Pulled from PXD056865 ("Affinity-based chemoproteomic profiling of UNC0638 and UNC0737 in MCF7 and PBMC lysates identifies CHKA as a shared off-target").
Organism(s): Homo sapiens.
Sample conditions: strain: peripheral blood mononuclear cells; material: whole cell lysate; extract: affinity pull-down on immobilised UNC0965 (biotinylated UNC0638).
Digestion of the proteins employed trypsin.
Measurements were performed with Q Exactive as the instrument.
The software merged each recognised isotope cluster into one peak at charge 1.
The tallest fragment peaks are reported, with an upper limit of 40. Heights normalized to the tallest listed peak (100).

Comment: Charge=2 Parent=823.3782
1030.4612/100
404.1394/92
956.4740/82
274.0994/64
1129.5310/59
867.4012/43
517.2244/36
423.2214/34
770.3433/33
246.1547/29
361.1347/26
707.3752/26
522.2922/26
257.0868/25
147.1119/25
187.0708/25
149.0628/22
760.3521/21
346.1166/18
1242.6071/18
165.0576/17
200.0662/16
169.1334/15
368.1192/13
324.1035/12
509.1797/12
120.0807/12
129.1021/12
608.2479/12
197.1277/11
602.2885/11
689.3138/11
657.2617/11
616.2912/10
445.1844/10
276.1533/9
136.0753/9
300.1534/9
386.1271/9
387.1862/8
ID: (+43.01)-SSGEIVYC(+57.02)GQVFEK [0.85]
Monoisotopic mass: 1644.7454 Da
Share of listed intensity explained: 62%
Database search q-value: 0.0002
Protein: Large ribosomal subunit protein eL20 (RPL18A, Q02543)
Protein positions: 57-70
Taxon: Homo sapiens
Fragment ions: 120.0807: imm F, 129.1021: y1-H2O, 136.0753: imm Y, 147.1119: y1, 187.0708: int. GE, 200.0662: b2-H2O, 257.0868: b3-H2O, 276.1533: y2, 300.1534: int. GEI, 346.1166: int. C(+57.02)GQ, 386.1271: b4-H2O, 387.1862: int. SGEI, 404.1394: b4, 423.2214: y3, 445.1844: int. C(+57.02)GQV, 509.1797: int. YC(+57.02)GQ, 517.2244: b5, 522.2922: y4, 616.2912: b6, 707.3752: y6, 867.4012: y7, 1030.4612: y8, 1129.5310: y9, 1242.6071: y10